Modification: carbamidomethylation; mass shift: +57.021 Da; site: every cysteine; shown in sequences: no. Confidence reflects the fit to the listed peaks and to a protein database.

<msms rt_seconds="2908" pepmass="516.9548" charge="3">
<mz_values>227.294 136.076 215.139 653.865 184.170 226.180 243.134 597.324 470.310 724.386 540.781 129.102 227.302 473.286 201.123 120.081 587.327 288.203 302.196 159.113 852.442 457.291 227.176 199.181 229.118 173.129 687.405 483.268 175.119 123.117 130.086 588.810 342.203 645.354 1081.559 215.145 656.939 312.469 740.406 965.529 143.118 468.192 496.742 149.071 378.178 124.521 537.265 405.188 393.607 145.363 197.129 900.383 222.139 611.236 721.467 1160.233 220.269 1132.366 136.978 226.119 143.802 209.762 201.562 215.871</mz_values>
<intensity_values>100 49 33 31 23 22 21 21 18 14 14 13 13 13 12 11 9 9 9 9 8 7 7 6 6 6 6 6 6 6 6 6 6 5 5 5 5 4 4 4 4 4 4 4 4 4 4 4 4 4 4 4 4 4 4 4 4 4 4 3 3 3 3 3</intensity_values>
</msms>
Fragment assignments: 175.12 -> y1 | 473.29 -> y4 | 587.33 -> y5 | 724.39 -> y6 | 852.44 -> y7 | 965.53 -> y8 | 483.27 -> y8++ | 540.78 -> y9++ | 597.32 -> y10++ | 653.87 -> y11++ | 243.13 -> b2 | 588.81 -> y10-NH3++ | 645.35 -> y11-NH3++ | 215.14 -> a2 | 342.20 -> ILD internal
Leading candidate: LEILDLQHNNLAR [high, 99%]
Modifications: none
Calculated monoisotopic mass: 1547.8420 Da
Error: +0.4 ppm
Source protein: Toll-like receptor 3 (TLR3, O15455)
Protein positions: 532-544
Species: Homo sapiens
Residues the ladder does not order: L1-E2, N10-A12

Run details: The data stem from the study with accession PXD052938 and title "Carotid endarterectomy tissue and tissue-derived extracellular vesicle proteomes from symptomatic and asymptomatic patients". The sample under study is from Homo sapiens. The proteins underwent trypsin digestion. How were the spectra acquired? On Orbitrap Exploris 480, using HCD.